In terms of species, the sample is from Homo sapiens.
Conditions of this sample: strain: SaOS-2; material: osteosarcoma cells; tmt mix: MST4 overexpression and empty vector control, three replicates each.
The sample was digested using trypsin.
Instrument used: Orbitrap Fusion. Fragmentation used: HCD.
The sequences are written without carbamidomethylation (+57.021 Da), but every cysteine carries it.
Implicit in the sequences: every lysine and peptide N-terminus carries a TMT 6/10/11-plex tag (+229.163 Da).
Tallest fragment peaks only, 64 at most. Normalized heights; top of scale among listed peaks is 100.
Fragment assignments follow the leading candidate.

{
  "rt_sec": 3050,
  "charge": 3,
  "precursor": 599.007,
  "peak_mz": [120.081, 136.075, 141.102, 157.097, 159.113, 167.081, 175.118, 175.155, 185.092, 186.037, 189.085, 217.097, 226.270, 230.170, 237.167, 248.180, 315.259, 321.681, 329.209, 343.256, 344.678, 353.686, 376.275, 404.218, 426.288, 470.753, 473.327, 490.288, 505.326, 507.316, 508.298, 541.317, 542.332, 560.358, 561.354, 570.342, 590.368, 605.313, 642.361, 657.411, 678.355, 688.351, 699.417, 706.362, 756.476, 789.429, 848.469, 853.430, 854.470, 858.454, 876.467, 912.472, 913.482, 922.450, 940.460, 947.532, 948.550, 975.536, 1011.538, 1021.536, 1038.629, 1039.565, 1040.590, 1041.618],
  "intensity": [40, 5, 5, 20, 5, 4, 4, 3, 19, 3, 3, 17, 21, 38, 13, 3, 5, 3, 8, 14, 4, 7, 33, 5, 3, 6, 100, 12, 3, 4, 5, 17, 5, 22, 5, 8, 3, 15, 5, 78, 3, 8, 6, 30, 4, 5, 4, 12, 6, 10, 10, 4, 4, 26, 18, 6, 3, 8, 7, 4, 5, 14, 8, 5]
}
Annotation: {"376.275": "y1", "473.327": "y2", "237.167": "y2++", "560.358": "y3", "657.411": "y4", "329.209": "y4++", "756.476": "y5", "343.256": "b1", "490.288": "b2", "605.313": "b3", "706.362": "b4", "853.430": "b5", "940.460": "b6", "426.288": "b2-CH4SO", "541.317": "b3-CH4SO", "642.361": "b4-CH4SO", "688.351": "b4-H2O", "789.429": "b5-CH4SO", "876.467": "b6-CH4SO", "922.450": "b6-H2O", "975.536": "b7-CH4SO", "315.259": "a1", "912.472": "a6", "157.097": "internal PS-CO", "167.081": "internal PS-H2O", "185.092": "internal PS", "120.081": "immonium F", "230.170": "whole tag", "913.482": "a6 iso1"}
Peptide candidates:
  IM[Oxidation]N[Deamidated]TFSVVPSPK (0.99)
Modifications: oxidation on M2 and deamidation on N3 | Formula: C76[13C]8H137N15[15N]2O23S | Intensity explained: 73% | Measured neutral mass: 1793.999 Da